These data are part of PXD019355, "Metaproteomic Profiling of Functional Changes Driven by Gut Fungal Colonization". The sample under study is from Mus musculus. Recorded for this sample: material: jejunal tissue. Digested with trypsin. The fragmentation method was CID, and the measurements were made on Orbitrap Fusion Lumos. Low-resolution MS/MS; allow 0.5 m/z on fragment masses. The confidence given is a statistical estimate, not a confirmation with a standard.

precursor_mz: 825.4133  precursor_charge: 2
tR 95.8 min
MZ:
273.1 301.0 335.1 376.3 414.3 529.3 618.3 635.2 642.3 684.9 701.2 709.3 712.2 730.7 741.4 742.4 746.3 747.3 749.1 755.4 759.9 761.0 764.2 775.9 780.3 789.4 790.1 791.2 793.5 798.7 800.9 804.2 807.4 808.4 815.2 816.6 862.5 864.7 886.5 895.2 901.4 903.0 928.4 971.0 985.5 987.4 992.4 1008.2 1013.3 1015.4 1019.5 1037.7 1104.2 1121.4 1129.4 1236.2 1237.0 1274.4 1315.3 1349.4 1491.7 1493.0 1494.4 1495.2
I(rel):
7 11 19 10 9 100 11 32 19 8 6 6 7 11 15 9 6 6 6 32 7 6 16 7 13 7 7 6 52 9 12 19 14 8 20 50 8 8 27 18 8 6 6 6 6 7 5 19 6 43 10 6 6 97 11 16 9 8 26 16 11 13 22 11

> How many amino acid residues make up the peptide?
Residues: 12.

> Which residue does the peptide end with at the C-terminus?
Arginine, R.

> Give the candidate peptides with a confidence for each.
1) [+229.1629]-ALDLLMENGEC[+57.0215]R [secure, 99%]

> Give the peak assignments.
335.1 y2 +C[+57.0215]R, 635.2 y5 +NGE, 764.2 y6 +E, 895.2 y7 +M, 1008.2 y8 +L, 1121.4 y9 +L, 1236.2 y10 +D, 1349.4 y11 +L, 301.0 b1 +[+229.1629]-A, 414.3 b2 +L, 529.3 b3 +D, 642.3 b4 +L, 755.4 b5 +L, 886.5 b6 +M, 1015.4 b7 +E, 1129.4 b8 +N, 746.3 y6-18, 747.3 y6-17, 273.1 a1, 987.4 a7, 816.6 parent-18^2+, 1237.0 y10 isotope

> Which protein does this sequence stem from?
Succinate dehydrogenase [ubiquinone] flavoprotein subunit, mitochondrial (Sdha, Q8K2B3), residues 221 to 232.

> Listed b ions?
b1, b2, b3, b4, b5, b6, b7 and b8.